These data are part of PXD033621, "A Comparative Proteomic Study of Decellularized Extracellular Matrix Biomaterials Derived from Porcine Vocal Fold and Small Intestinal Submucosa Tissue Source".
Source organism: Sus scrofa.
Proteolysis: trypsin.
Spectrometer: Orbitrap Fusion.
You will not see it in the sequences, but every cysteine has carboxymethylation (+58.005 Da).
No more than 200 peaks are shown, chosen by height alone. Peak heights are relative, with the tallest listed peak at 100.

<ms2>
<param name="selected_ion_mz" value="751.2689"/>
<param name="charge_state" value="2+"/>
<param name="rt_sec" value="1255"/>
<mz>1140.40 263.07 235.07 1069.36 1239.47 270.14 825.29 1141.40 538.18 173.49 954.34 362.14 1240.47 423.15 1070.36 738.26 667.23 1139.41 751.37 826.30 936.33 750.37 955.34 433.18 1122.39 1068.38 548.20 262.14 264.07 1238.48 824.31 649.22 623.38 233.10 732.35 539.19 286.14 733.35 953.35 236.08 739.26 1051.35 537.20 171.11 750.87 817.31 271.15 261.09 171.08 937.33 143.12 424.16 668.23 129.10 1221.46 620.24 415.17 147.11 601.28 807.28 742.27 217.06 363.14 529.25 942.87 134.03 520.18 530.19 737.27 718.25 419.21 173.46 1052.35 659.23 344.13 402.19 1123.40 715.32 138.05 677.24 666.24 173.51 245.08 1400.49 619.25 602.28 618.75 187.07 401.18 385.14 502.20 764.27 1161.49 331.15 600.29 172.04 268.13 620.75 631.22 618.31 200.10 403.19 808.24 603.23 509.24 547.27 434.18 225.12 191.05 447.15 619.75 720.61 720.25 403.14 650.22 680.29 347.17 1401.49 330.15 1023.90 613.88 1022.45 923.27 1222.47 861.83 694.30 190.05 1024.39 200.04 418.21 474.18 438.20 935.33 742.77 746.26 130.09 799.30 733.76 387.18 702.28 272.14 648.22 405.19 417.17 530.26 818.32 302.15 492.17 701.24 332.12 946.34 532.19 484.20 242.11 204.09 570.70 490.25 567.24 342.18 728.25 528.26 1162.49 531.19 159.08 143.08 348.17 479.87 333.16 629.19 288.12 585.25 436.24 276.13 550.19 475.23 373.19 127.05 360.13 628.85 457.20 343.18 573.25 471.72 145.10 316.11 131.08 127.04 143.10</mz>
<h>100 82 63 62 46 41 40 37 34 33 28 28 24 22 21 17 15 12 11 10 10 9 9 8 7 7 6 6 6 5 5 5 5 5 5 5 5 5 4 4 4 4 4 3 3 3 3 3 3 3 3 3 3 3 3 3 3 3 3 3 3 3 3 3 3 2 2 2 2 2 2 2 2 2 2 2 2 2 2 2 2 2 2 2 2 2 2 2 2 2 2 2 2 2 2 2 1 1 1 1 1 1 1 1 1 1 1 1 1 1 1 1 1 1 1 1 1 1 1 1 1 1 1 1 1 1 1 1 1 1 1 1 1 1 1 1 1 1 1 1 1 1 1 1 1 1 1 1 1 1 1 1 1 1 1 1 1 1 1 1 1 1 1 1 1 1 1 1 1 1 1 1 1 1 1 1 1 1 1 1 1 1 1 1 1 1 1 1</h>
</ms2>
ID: TCVADESAEN[+0.9840]CDK - 0.99
Modified residues: deamidation on N10
Intensity explained: 73%
Cleavages seen: 12 of 12
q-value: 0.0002
Observed mass: 1500.523 Da
Residues whose order the peaks leave open: none
Identified fragments: y1 147.11 | y2 262.14 | y3 423.15 | y4 538.18 | y5 667.23 | y6 738.26 | y7 825.29 | y8 954.34 | y9 1069.36 | y10 1140.40 | y10++ 570.70 | y11 1239.47 | y11++ 620.24 | y12 1400.49 | b2 263.07 | b3 362.14 | b4 433.18 | b5 548.20 | b6 677.24 | b7 764.27 | y1-H2O 129.10 | y1-NH3 130.09 | y5-H2O 649.22 | y6-H2O 720.25 | y7-H2O 807.28 | y8-H2O 936.33 | y9-H2O 1051.35 | y10-H2O 1122.39 | y11-H2O 1221.46 | b3-H2O 344.13 | b5-H2O 530.19 | b6-H2O 659.23 | b7-H2O 746.26 | b9-H2O 946.34 | a2 235.07 | precursor-H2O++ 742.27 | internal SA-CO 131.08 | internal VA-CO 143.12 | internal SA 159.08 | internal VA 171.11 | internal AD 187.07 | internal CV-CO 233.10 | internal DE 245.08 | internal CV 261.09 | internal VAD 286.14 | internal ESA 288.12 | internal ADE 316.11 | internal CVAD 447.15 | a2 M+1 236.08 | b2 M+1 264.07 | b3 M+1 363.14 | y3 M+1 424.16 | b4 M+1 434.18 | y4 M+1 539.19 | y5-H2O M+1 650.22 | y5 M+1 668.23 | y6 M+1 739.26 | precursor-H2O++ M+1 742.77 | y7 M+1 826.30 | y8-H2O M+1 937.33 | y8 M+1 955.34 | y9-H2O M+1 1052.35 | y9 M+1 1070.36 | y10-H2O M+1 1123.40 | y10 M+1 1141.40 | y11-H2O M+1 1222.47 | y11 M+1 1240.47 | y12 M+1 1401.49